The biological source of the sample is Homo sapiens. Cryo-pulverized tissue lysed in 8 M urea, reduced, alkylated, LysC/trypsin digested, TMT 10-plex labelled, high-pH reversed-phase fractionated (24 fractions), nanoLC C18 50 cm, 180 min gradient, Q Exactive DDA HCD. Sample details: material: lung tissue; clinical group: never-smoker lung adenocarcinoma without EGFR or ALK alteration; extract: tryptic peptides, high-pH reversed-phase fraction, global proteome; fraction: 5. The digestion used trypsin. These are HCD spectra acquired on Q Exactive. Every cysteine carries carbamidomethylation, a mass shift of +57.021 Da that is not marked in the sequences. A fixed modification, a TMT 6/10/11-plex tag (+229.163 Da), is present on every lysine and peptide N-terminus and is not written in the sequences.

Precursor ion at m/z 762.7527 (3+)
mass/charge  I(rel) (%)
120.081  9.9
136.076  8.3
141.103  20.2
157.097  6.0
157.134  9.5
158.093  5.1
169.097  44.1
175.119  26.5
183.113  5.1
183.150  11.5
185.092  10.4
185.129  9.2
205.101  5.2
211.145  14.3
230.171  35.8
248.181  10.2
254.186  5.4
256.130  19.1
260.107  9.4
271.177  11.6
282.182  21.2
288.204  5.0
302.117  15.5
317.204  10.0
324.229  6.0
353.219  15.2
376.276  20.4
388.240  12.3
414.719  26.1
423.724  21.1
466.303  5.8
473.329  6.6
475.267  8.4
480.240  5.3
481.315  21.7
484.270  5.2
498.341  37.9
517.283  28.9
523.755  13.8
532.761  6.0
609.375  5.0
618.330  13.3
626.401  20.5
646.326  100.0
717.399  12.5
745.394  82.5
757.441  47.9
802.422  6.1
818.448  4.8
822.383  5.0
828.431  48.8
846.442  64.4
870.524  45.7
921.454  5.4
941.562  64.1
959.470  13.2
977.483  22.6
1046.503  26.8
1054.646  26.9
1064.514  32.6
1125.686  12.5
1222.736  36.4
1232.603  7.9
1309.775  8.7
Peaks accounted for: 175.119 is y1 | 288.204 is y2 | 498.341 is y4 | 626.401 is y5 | 757.441 is y6 | 870.524 is y7 | 941.562 is y8 | 1054.646 is y9 | 1125.686 is y10 | 1222.736 is y11 | 1309.775 is y12 | 317.204 is b1 | 388.240 is b2 | 517.283 is b3 | 646.326 is b4 | 745.394 is b5 | 846.442 is b6 | 977.483 is b7 | 1064.514 is b8 | 1232.603 is b10 | 158.093 is y1-NH3 | 271.177 is y2-NH3 | 481.315 is y4-NH3 | 609.375 is y5-NH3 | 828.431 is b6-H2O | 959.470 is b7-H2O | 1046.503 is b8-H2O | 618.330 is a4 | 717.399 is a5 | 818.448 is a6 | 141.103 is internal PA-CO | 157.097 is internal SP-CO | 157.134 is internal AI-CO | 169.097 is internal PA | 183.150 is internal PI-CO | 185.092 is internal SP | 185.129 is internal AI | 211.145 is internal PI | 256.130 is internal SPA | 260.107 is internal MQ | 282.182 is internal PAI | 324.229 is internal PIL | 353.219 is internal PAIA | 466.303 is internal PAIAI | 230.171 is intact tag
Call: SAEEVTMSPAIAIMQPILR, confident, 99%
PTMs: only the fixed ones
Calculated monoisotopic mass: 2285.2326 Da
Precursor mass error: +1.6 ppm
Matched intensity: 85%
Precursor neutral mass: 2285.236 Da